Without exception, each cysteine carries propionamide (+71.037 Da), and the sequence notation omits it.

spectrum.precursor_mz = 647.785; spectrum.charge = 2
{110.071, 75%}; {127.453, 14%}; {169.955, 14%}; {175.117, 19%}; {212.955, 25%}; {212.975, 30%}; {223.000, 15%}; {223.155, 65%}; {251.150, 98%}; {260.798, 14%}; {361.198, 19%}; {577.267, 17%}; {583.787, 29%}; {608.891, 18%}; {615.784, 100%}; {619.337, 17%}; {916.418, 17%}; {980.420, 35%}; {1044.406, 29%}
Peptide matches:
1. HLQQM[Oxidation]FDM[Oxidation]GR - 60%
Peak labels: imm. H = 110.07, y1 = 175.12, a2 = 223.16, b2 = 251.15, b3-18 = 361.20, precursor-64(2+) = 615.78, y8-64 = 980.42, y8 = 1044.41

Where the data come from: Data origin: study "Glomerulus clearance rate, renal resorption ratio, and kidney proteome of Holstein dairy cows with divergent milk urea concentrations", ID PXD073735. Sampled organism(s): Bos taurus. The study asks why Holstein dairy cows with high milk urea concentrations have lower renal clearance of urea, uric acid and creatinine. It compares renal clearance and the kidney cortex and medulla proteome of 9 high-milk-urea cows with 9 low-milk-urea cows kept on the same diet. Experimental condition: strain: German Holstein; material: kidney cortex and medulla; medium: total mixed ration, 15% crude protein. Proteins were subjected to digestion with trypsin. MS instrument: Q Exactive HF.